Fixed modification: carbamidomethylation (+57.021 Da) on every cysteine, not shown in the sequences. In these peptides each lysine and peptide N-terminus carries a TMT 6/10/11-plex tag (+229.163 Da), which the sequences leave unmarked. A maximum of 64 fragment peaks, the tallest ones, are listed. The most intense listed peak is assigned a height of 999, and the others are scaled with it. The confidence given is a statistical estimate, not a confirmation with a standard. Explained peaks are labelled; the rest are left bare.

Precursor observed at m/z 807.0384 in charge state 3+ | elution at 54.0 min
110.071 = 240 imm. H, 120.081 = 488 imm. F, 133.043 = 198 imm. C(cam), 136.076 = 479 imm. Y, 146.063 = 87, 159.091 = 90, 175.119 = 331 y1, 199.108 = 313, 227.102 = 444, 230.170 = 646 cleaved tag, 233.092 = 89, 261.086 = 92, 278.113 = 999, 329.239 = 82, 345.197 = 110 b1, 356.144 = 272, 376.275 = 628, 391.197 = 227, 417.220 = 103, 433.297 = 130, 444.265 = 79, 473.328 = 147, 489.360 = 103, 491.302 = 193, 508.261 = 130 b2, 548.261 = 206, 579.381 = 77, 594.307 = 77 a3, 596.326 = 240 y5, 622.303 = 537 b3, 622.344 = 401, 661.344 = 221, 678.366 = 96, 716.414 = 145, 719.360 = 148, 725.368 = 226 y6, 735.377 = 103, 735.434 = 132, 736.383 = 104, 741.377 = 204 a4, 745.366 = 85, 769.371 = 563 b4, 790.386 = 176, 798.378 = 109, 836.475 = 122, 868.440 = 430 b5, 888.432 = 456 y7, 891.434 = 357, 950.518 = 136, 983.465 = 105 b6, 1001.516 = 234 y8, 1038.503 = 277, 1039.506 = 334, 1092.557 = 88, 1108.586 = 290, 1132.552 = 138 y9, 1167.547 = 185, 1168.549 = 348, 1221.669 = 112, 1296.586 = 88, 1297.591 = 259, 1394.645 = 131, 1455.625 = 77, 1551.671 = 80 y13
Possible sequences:
  DYNFVN[+0.9840]GSCMLYEANHVR (prob. 0.90)
Chemical formula: C102[13C]4H156N27[15N]O33S2 | Calculated monoisotopic mass: 2418.0936 Da | Mass error: -0.1 ppm | Share of listed intensity explained: 40% | Bonds covered: 12 of 17 | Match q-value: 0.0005 | Neutral mass: 2418.093 Da | Residues the ladder does not order: G7-C9, A14-V17

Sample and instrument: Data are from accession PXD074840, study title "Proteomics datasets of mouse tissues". Origin (species): Mus musculus. Protease for the digest: trypsin. Fragment spectra were generated by HCD and measured on Orbitrap Exploris 240.